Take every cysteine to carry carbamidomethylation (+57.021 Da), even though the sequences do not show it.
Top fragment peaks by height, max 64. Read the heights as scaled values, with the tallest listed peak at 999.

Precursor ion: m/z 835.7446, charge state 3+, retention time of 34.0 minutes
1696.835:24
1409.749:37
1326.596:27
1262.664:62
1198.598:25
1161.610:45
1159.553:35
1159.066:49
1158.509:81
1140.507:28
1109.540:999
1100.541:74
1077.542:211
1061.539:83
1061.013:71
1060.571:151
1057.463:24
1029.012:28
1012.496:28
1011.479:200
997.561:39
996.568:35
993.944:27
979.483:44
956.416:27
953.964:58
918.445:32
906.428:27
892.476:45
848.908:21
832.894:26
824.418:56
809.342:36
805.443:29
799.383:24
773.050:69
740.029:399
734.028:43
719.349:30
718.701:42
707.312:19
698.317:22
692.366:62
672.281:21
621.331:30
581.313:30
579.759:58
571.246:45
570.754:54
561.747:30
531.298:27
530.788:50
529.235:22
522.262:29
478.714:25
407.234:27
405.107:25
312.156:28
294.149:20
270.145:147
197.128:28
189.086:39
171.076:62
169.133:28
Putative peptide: STVPVDGSDTHFTTPASLAVDLM(ox)K [high]
Mods: oxidation on M23; Calculated mass: 2504.2105 Da; Explained intensity: 76%; Backbone bonds with an ion: 17 of 23; Protein match: DNA polymerase III subunit beta (dnaN, A0A0D8FT37); Taxon: Ferrimicrobium acidiphilum; Precursor neutral mass: 2504.212 Da; Stretches of unproven order: S1-T2, G7-D9, T10-H11, P15-A16, M23-K24
Peak annotations:
294.149  y2 +M(ox)K
407.234  y3 +L
522.262  y4 +D
621.331  y5 +V
692.366  y6 +A
805.443  y7 +L
892.476  y8 +S
1060.571  y10 +PA
530.788  y10^2+
1161.610  y11 +T
581.313  y11^2+
1262.664  y12 +T
1409.749  y13 +F
824.418  y15^2+ +TH
953.964  y18^2+ +GSD
1011.479  y19^2+ +D
1061.013  y20^2+ +V
1109.540  y21^2+ +P
740.029  y21^3+
1159.066  y22^2+ +V
773.050  y22^3+
189.086  b2 +ST
996.568  y10-CH4SO
979.483  y19-CH4SO^2+
1029.012  y20-CH4SO^2+
1077.542  y21-CH4SO^2+
1100.541  y21-H2O^2+
171.076  b2-H2O
270.145  b3-H2O
1326.596  b13-H2O
169.133  internal VP-CO
197.128  internal VP
312.156  internal PVD

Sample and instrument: Sample species: Ferrimicrobium acidiphilum DSM 19497. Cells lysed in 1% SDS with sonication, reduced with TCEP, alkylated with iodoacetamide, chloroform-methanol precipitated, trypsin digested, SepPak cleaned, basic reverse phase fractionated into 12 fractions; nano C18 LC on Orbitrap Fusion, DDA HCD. Recorded for this sample: strain: DSM 19497; material: cells. Proteins were cut into peptides with trypsin. Fragment spectra were generated by HCD and measured on Orbitrap Fusion.